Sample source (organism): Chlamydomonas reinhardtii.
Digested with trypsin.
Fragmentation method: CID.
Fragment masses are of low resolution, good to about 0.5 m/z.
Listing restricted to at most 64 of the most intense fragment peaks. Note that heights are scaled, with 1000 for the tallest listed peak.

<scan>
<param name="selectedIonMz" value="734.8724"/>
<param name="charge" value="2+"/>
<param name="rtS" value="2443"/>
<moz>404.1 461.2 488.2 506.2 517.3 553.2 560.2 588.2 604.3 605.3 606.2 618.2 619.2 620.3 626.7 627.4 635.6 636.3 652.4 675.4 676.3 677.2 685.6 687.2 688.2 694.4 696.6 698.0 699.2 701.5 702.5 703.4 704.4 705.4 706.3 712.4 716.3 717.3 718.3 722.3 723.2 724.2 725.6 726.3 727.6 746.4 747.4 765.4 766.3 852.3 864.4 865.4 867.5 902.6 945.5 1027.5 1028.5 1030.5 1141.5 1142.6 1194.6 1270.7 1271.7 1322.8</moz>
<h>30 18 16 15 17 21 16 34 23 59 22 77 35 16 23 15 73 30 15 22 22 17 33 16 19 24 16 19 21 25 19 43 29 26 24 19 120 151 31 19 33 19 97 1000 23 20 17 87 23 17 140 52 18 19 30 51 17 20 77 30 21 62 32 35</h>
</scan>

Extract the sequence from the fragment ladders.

The precursor has m/z 734.8724 and charge 2+, which gives a neutral mass of 1467.730 Da.

y ions: C-terminus first, starting mass water plus a proton (19.018):
y(n) 404.1: +385.1 = a stretch that the mass alone does not identify
y(n) 517.3: +113.2 = L/I
y(n) 765.4: +248.1 = possibly F + T, or M(+15.99) + T (order not shown)
y(n) 864.4: +99.0 = V
y(n) 1027.5: +163.1 = Y
y(n) 1141.5: +114.0 = N
y(n) 1270.7: +129.2 = E
Interval from the last y ion to the full peptide (MH+): 198.0 = possibly P + T, or V + V (order not shown)

b ions, from the N-terminus, starting at a proton (1.007):
b(n) 605.3: +604.3 = a stretch that the mass alone does not identify
b(n) 704.4: +99.1 = V
b(n) 1194.6: +490.2 = a stretch that the mass alone does not identify
b(n) 1322.8: +128.2 = possibly K/Q, or A + G (order not shown)
From the end of the b ladder to the whole peptide (MH+, less water): 127.9 = K/Q

From b 1194.6, y 404.1 and the neutral mass: 129.0 = E

Partial sequence: <198.0>ENYV<248.1>LE<128.2>(K/Q). L is written for L/I.

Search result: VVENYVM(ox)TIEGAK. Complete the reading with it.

198.0 Da is VV, whose residues add up to 198.137.
248.1 Da is M(ox)T, whose residues add up to 248.083.
128.2 Da is GA, whose residues add up to 128.059.
Its calculated mass is 1467.728 Da, and the precursor gives 1467.730.

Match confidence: near certain, 99%
Explained peaks:
404.1,y4
517.3,y5
588.2,b5-NH3
605.3,b5
606.2,b5 13C
704.4,b6
726.3,p-H2O²⁺
765.4,y7
766.3,y7 13C
864.4,y8
865.4,y8 13C
1027.5,y9
1028.5,y9 13C
1141.5,y10
1142.6,y10 13C
1194.6,b10
1270.7,y11
1271.7,y11 13C
1322.8,b12